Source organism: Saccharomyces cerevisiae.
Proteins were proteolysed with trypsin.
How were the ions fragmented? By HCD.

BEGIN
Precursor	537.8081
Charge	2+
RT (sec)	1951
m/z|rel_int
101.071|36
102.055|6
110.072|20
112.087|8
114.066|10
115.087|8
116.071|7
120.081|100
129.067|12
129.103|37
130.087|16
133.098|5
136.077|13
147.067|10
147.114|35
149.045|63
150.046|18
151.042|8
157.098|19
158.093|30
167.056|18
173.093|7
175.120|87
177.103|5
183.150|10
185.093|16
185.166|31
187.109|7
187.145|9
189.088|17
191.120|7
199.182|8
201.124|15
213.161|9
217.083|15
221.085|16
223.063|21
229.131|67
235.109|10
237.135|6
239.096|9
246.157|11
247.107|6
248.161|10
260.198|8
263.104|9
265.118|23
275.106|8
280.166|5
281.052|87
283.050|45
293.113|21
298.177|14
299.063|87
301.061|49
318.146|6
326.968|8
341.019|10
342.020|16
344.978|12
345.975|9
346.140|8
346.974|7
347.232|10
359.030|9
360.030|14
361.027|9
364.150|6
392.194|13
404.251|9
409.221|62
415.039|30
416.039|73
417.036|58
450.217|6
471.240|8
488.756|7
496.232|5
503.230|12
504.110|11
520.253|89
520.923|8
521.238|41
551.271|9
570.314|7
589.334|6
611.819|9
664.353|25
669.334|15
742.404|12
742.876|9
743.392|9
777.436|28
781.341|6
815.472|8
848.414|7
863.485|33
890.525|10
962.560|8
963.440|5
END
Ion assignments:
147.11	y1
450.22	y4
551.27	y5
664.35	y6
777.44	y7
890.53	y8
185.09	b2
298.18	b3
129.10	y1-H2O
130.09	y1-NH3
280.17	b3-H2O
157.10	a2
102.06	imm E
Proposed sequence: SPLLLTSSEK
Conf.: 0.90
Molecular formula: C47H83N11O17
Calculated monoisotopic mass: 1073.5968 Da
Share of listed intensity explained: 11%
Measured neutral mass: 1073.602 Da
Residues the ladder does not order: S1-P2, S7-E9